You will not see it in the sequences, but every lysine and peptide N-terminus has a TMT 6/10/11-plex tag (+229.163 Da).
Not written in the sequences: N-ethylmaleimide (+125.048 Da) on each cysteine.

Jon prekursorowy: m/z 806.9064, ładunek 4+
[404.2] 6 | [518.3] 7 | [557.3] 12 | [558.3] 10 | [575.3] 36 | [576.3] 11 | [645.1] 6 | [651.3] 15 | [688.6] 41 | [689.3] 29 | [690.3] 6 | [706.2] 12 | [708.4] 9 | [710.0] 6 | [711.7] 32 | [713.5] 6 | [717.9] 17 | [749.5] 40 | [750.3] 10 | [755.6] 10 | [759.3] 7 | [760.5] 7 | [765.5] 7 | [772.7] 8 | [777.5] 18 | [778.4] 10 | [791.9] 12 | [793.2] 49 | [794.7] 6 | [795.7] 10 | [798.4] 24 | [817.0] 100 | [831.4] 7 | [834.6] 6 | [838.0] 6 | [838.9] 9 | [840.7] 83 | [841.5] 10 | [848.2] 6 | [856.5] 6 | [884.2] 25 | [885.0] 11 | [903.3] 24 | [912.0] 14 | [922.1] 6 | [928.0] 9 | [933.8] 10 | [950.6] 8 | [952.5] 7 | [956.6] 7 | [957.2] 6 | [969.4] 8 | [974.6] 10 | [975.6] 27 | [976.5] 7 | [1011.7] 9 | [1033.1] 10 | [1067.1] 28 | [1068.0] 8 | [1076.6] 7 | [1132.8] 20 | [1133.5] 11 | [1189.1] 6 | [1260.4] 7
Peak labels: 404.2 = y(3) | 518.3 = y(4) | 575.3 = y(5) | 706.2 = y(6) | 777.5 = y(7) | 848.2 = y(8) | 912.0 = b(10)++ | 1132.8 = b(14)++ | 1189.1 = b(15)++ | 1260.4 = b(17)++ | 557.3 = y(5)-H2O | 689.3 = y(6)-NH3 | 759.3 = y(7)-H2O | 952.5 = y(17)-H2O++ | 1067.1 = b(13)-H2O++ | 690.3 = y(6)-NH3 M+1 | 778.4 = y(7) M+1
Call: NEMNCKEDQFQLSLLAAMGNTQR, 0.99
Formula: C130[13C]8H224N36[15N]2O44S3; Error: +4.2 ppm; Explained intensity: 23%; Cleavages seen: 8 of 22; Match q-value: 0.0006; Observed mass: 3223.596 Da

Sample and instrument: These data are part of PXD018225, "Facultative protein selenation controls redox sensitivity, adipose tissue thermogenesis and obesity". The sample was obtained from Mus musculus. The digestion used trypsin. Instrument: LTQ Orbitrap Velos (fragmentation by CID). Fragment tolerance: 0.5 m/z.